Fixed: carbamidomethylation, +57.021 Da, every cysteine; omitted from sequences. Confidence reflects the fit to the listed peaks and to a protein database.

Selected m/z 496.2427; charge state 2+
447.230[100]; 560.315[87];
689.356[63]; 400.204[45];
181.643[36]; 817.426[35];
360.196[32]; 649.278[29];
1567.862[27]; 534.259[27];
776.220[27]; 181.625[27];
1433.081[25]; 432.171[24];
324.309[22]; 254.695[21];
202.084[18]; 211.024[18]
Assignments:
y4	360.196
y5	447.230
y6	560.315
y7	689.356
b4	432.171
y8-H2O(2+)	400.204
internal SGG	202.084
Suggested sequence: SSQELSGGAR 0.99
Modifications: none
Monoisotopic mass: 990.4730 Da
Bonds covered: 4 of 9
Cleavage: one end was not made by the enzyme
Residues the ladder does not order: S1-Q3, G7-R10

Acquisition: Sample organism: Saccharomyces cerevisiae. Sample details: strain: BY4741; material: isolated vacuoles; genotype: vps35 deletion; time: stationary phase. The protease here was trypsin. Precursors were fragmented using HCD; instrument: Orbitrap Eclipse.